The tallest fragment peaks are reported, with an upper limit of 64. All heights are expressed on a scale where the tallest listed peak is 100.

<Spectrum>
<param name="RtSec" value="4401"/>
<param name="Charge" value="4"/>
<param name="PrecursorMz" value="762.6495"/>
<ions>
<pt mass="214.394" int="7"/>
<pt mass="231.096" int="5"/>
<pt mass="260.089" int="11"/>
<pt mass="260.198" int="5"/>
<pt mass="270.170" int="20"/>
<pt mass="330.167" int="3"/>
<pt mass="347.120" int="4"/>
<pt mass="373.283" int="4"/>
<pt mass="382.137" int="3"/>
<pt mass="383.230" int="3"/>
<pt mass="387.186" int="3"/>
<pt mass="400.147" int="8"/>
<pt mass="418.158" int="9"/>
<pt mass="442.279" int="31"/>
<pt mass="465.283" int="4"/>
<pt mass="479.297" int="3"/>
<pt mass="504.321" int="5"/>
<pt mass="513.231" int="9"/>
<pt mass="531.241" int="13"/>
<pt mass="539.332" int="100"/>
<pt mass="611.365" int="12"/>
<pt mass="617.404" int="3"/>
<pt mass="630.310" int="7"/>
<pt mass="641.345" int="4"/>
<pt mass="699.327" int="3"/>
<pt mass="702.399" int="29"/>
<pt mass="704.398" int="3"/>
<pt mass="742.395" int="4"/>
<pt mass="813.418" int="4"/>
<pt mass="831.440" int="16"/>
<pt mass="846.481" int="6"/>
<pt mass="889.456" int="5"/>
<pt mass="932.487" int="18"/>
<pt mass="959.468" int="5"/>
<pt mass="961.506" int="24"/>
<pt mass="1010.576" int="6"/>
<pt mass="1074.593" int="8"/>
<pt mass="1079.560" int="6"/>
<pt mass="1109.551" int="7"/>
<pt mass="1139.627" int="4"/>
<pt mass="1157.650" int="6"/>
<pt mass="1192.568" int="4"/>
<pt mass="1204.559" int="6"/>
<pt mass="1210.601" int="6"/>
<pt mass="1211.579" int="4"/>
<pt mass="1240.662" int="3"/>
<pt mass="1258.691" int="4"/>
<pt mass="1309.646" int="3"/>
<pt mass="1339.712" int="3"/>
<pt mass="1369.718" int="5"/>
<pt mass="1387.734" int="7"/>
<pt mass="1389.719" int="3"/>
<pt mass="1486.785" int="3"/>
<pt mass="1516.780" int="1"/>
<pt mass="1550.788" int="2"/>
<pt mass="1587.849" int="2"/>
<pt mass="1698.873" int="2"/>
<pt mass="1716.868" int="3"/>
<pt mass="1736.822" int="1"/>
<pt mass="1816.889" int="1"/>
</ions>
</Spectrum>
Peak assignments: y5+ 539.332, y4+ 442.279, y6+ 702.399, y5++ 270.170, y8+ 932.487, y7+ 831.440, b6+ 531.241, b3+ 260.089, b5+ 418.158, b6-H2O+ 513.231, b5-H2O+ 400.147, b7+ 630.310, y9+ 1079.560, b10+ 959.468, b4+ 347.120, int. SLE 330.167, b8-H2O+ 699.327, int. DSAL 387.186, y11+ 1309.646
Ranked matches:
* SGDSALVSLEPKKPMVVETFTEYPPLGR 0.90
Mass error: +0.1 ppm | Intensity explained: 61% | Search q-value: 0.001 | Species: Plasmodium falciparum | Observed mass: 3046.569 Da | Order not fixed by the main ion series: S1-D3, S8-E10, P11-V17, E18-T19, P25-R28
Looks chimeric with: RIGNAVPGDSIGEEFTGYVFR (3+), giving b6+ 611.365, y5+ 641.345, y6+ 742.395, y7+ 889.456

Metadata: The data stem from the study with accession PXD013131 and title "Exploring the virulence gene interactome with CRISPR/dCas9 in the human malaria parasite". The sample derives from Plasmodium falciparum 3D7. Experimental condition: strain: 3D7. The digestion used trypsin. The instrument was Q Exactive HF-X, and the fragmentation method was HCD.